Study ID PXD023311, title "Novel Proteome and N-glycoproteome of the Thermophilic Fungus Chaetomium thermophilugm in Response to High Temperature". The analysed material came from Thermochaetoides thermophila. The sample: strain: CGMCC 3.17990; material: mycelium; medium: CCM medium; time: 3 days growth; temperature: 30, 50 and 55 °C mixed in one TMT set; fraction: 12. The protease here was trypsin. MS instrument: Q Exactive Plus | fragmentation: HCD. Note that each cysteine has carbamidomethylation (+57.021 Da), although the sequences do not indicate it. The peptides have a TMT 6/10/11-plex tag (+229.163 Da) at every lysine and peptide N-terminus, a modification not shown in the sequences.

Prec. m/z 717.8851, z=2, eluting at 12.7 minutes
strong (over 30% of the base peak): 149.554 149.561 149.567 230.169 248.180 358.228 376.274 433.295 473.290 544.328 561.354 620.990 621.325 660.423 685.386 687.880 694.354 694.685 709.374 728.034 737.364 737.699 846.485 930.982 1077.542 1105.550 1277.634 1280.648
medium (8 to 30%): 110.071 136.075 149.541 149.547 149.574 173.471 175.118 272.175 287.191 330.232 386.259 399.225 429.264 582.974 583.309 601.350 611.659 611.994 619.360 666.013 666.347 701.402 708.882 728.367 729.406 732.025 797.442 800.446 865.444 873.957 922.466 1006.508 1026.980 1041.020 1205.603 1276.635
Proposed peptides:
1) QAGSGVANQAFR, 75%
Observed mass: 1433.756 Da
Labelled peaks: y1 (175.118), tag ion (230.169), a1 (330.232), b1 (358.228), b2 (429.264), prec-H2O^2 (708.882), prec-NH3^2 (709.374), b6 (729.406), b7 (800.446), y10 (1006.508), y11 (1077.542)